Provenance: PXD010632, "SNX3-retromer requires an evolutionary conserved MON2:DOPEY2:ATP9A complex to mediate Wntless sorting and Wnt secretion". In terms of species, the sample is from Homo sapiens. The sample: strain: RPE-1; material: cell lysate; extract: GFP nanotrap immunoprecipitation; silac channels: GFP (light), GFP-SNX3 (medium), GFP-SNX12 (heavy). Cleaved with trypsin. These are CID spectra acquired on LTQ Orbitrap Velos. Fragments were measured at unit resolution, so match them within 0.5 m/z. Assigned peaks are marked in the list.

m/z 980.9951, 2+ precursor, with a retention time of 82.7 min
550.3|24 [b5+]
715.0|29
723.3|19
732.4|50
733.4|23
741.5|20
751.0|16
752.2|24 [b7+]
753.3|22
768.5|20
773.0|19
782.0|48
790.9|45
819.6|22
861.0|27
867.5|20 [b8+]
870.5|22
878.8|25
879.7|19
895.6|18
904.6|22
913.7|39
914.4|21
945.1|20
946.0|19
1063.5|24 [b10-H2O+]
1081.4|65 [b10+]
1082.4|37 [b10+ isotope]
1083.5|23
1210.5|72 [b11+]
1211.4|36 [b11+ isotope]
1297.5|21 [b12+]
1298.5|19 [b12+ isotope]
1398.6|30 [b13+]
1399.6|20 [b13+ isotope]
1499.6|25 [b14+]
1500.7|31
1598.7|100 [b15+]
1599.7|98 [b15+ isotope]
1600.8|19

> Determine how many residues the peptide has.
The peptide is 19 residues long.

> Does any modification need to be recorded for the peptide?
Yep: a heavy SILAC label on K1.

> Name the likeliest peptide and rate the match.
K(+8)ENVATTDTLESTTVGTSV (99%)

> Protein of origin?
Lysine--tRNA ligase (KARS1, Q15046), residues 579 to 597.

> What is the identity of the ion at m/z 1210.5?
At m/z 1210.5 the ion is b11+, which denotes the first 11 residues (KENVATTDTLE), charge 1+.

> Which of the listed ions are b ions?
b5, b7, b8, b10, b11, b12, b13, b14 and b15.

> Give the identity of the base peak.
The ion at m/z 1598.7 is b15+, corresponding to the first 15 residues (KENVATTDTLESTTV), charge 1+.